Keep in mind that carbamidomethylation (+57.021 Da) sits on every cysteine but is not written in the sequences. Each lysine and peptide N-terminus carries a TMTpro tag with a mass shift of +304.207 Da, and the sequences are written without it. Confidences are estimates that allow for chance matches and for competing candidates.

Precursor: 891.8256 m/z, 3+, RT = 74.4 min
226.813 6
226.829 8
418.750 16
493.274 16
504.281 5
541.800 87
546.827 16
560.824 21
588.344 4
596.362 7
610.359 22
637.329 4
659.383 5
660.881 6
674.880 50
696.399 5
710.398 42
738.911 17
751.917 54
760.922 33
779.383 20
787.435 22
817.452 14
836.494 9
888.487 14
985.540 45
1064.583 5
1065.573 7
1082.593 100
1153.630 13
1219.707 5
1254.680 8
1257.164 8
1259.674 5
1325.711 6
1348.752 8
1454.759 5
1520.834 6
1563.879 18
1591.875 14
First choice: FRIDGNLVEATAPPAGTAAAIASR, near certain
Modifications: only the fixed ones | Molecular formula: C111[13C]7H194N32[15N]2O36 | Monoisotopic mass: 2672.4571 Da | Explained intensity: 87% | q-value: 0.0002 | Protein: Type IV pilus biogenesis protein PilB (pilB, Q6MMW4) | Position in protein: 214-237 | Organism: Bdellovibrio bacteriovorus | Precursor neutral mass: 2672.455 Da | Residues the ladder does not order: F1-D4, G5-N6, G16-T17, A19-R24
Peak identities: y6 = 588.344, y7 = 659.383, y9 = 817.452, y10 = 888.487, y11 = 985.540, y11^2 = 493.274, y12 = 1082.593, y12^2 = 541.800, y13 = 1153.630, y14 = 1254.680, y15 = 1325.711, y16 = 1454.759, b4 = 836.494, b4^2 = 418.750, b6^2 = 504.281, b7^2 = 560.824, b8 = 1219.707, b8^2 = 610.359, b9 = 1348.752, b9^2 = 674.880, b10^2 = 710.398, b11 = 1520.834, b11^2 = 760.922, b12 = 1591.875, y12-18 = 1064.583, y12-17 = 1065.573, b11-18^2 = 751.917, b12-18^2 = 787.435, a12 = 1563.879

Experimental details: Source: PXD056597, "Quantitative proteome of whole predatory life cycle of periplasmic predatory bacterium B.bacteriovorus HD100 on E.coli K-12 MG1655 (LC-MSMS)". Derived from Bdellovibrio bacteriovorus HD100. Conditions of this sample: strain: HD100 and K-12 MG1655; material: cell pellet; genotype: wild type; medium: Ca/HEPES buffer. The proteins underwent trypsin digestion. Mass spectrometer: Orbitrap Fusion Lumos.